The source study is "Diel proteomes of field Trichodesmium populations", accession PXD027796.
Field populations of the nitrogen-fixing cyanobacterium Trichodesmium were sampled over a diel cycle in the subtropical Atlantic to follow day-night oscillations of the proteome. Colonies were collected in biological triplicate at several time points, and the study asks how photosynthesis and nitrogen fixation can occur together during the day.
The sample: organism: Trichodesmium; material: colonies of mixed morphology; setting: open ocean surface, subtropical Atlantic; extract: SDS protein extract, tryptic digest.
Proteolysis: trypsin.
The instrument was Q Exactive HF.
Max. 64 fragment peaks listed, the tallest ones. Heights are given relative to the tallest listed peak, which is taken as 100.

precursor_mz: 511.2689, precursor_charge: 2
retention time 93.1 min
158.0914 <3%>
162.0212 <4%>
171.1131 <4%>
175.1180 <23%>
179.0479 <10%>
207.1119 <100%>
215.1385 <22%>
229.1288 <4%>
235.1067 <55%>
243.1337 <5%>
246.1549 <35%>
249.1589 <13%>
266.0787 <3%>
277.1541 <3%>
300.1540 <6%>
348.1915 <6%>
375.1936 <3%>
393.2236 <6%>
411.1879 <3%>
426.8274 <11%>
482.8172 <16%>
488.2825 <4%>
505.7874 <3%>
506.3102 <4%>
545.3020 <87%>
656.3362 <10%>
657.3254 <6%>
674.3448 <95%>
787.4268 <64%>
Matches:
  AYIEGLEAR - very strong
Mods: none
Formula: C45H72N12O15
Theoretical neutral mass: 1020.5240 Da
Error: -0.7 ppm
Explained intensity: 89%
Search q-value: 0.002
Cleavage: one end was not made by the enzyme
Fragment ions:
y(1)-NH3: 158.0914
GL internal: 171.1131
y(1): 175.1180
a(2): 207.1119
IE-CO internal: 215.1385
y(2)-NH3: 229.1288
b(2): 235.1067
IE internal: 243.1337
y(2): 246.1549
YI-CO internal: 249.1589
YI internal: 277.1541
IEG internal: 300.1540
b(3): 348.1915
y(3): 375.1936
y(4): 488.2825
y(5): 545.3020
y(6)-H2O: 656.3362
y(6): 674.3448
y(7): 787.4268